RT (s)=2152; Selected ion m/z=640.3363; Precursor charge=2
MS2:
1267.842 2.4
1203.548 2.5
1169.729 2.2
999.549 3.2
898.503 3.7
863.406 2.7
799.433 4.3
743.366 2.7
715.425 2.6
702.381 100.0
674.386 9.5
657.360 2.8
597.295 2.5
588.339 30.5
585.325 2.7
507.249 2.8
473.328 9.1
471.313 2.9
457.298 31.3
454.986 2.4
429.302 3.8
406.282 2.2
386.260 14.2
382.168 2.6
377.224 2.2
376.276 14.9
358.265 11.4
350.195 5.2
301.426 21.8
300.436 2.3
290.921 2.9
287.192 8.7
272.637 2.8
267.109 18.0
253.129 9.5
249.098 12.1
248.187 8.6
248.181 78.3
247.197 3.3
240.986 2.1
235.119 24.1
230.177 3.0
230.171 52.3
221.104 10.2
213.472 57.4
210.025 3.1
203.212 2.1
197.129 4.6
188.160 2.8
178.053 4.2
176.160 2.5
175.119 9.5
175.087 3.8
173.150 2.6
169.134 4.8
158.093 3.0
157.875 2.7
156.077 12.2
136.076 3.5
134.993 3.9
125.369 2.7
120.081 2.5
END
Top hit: [+229.1629]-GVAMNPVEHP 99%
Chemical formula: C53[13C]4H91N14[15N]O16S
Monoisotopic mass: 1278.6593 Da
Species: Mus musculus
Peaks accounted for:
  253.129 y2
  382.168 y3
  287.192 b1
  386.260 b2
  457.298 b3
  588.339 b4
  702.381 b5
  799.433 b6
  898.503 b7
  235.119 y2-H2O
  358.265 a2
  429.302 a3
  674.386 a5
  230.171 whole tag

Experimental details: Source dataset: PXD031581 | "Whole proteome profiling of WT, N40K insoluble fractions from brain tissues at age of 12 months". Species of origin: Mus musculus. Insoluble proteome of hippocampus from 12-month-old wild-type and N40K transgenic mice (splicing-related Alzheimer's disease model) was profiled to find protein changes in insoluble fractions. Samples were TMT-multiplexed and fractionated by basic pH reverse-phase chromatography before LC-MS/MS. The enzyme used for digestion was trypsin. Setup: Q Exactive HF, HCD.